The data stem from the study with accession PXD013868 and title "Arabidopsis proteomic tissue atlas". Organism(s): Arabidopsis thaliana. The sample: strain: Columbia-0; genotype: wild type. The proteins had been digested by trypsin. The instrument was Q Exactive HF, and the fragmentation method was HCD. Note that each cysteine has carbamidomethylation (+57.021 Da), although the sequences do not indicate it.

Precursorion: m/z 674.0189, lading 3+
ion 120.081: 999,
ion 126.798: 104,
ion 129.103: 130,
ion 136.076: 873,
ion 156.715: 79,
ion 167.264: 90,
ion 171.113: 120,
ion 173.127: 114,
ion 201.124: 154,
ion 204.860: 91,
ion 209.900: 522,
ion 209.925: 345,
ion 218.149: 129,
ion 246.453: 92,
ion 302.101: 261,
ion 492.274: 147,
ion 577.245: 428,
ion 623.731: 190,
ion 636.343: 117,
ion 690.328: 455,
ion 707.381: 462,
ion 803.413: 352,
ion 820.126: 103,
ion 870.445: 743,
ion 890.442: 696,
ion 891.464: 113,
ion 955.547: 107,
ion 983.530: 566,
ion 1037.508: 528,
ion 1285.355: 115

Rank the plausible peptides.
RPGPIDAYLFSLIDEDAK (confidence 99%)

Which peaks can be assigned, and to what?
218.149 -> y2 +AK | 577.245 -> y5 +DED | 690.328 -> y6 +I | 803.413 -> y7 +L | 890.442 -> y8 +S | 1037.508 -> y9 +F | 636.343 -> b6 | 707.381 -> b7 +A | 870.445 -> b8 +Y | 983.530 -> b9 +L | 129.103 -> y1-H2O | 201.124 -> y2-NH3 | 120.081 -> imm(F) | 136.076 -> imm(Y)

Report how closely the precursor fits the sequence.
Error +1.8 ppm vs. calculated m/z 674.0177.

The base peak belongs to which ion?
That's imm(F) at m/z 120.081, in other words the immonium ion of phenylalanine.